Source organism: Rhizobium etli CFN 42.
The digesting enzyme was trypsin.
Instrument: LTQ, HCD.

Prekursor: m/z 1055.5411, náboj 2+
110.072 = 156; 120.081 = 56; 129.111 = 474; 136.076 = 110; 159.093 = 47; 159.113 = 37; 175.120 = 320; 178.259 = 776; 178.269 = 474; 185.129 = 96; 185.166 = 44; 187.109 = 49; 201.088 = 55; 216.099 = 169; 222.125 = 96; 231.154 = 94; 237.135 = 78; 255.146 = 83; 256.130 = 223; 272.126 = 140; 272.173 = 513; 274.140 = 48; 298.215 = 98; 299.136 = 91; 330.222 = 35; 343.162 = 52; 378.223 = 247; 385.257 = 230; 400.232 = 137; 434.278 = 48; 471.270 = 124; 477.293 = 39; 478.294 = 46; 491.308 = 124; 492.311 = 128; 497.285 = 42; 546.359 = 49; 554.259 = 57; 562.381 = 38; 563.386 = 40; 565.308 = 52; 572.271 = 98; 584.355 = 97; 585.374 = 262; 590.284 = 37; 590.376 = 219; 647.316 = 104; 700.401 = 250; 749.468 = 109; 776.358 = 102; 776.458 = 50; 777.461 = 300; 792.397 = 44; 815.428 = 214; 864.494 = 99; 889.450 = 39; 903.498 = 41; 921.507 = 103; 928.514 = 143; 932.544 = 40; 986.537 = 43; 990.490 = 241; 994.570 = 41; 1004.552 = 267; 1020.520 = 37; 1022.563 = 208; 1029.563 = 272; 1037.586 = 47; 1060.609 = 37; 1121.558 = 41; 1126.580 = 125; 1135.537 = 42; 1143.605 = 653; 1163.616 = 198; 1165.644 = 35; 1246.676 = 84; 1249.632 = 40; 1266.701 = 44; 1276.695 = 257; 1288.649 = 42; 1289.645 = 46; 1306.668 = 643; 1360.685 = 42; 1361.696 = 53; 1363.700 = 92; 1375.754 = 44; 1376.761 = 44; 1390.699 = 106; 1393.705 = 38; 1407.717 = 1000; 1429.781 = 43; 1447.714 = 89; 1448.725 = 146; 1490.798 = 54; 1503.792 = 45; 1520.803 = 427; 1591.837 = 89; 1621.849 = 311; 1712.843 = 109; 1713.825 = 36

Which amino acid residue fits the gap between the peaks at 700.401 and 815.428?
The gap is 115.027, which matches aspartate (D), residue mass 115.027.

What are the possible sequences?
SSVSQTLTYNTLDDTVLPR
Estimated probability: 99%

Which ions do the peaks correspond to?
m/z 136.076: imm(Y)
m/z 159.113: internal SV-CO
m/z 175.120: y1
m/z 187.109: internal SV
m/z 216.099: internal SQ
m/z 255.146: y2-NH3
m/z 256.130: b3-H2O
m/z 272.173: y2
m/z 274.140: b3
m/z 343.162: b4-H2O
m/z 385.257: y3
m/z 572.271: b6-H2O
m/z 585.374: y5
m/z 590.284: b6
m/z 700.401: y6
m/z 815.428: y7
m/z 928.514: y8
m/z 1029.563: y9
m/z 1126.580: y10-NH3
m/z 1143.605: y10
m/z 1288.649: y11-H2O
m/z 1289.645: y11-NH3
m/z 1306.668: y11
m/z 1390.699: y12-NH3
m/z 1407.717: y12
m/z 1520.803: y13
m/z 1621.849: y14

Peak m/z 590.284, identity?
The ion b6 accounts for m/z 590.284: the first 6 residues (SSVSQT), charge 1+.

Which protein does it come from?
Outer membrane protein assembly factor BamA (omp1, Q2K8Y0), residues 572 to 590.

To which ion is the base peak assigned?
m/z: 1407.717 | Ion: y12 | Description: the last 12 residues (TYNTLDDTVLPR), charge 1+